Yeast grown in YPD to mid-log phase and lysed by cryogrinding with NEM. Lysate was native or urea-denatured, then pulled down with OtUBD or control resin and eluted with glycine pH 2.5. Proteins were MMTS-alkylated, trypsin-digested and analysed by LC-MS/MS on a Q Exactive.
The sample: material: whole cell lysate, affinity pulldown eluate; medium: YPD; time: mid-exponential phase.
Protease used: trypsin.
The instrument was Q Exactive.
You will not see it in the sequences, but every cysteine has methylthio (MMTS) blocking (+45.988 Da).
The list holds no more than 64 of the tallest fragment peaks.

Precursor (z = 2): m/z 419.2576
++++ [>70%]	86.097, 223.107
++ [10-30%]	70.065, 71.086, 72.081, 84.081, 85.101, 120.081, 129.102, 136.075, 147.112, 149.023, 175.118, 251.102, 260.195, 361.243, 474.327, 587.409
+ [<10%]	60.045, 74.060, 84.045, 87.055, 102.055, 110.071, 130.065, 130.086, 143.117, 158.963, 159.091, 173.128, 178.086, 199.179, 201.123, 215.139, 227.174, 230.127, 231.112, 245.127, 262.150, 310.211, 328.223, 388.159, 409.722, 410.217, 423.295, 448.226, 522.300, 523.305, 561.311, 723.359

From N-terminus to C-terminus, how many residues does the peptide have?
7 amino acid residues.

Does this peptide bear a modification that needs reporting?
Nope.

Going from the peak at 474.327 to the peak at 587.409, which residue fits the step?
The distance between the peaks is 113.082, which fits the residue mass of leucine or isoleucine (L/I), 113.084.

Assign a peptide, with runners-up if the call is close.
{"SYLITLK": 0.99}

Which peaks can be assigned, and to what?
- imm L/I, 86.097
- a2+, 223.107
- y5+, 587.409
- imm Y, 136.075
- y1-H2O+, 129.102
- y1+, 147.112
- imm K-NH3, 84.081
- y3+, 361.243
- y2+, 260.195
- b2+, 251.102
- y4+, 474.327
- y1-NH3+, 130.086
- a1+, 60.045
- int(LIT), 328.223
- int(LIT-H2O), 310.211
- int(LI-CO), 199.179
- int(LI), 227.174
- int(IT), 215.139
- imm T, 74.060

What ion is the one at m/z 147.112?
m/z 147.112: y1+, the last residue (K), charge 1+.

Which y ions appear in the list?
y1, y2, y3, y4 and y5.

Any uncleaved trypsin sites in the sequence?
None present.

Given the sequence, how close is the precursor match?
The error is -0.1 ppm, given a calculated m/z of 419.2577.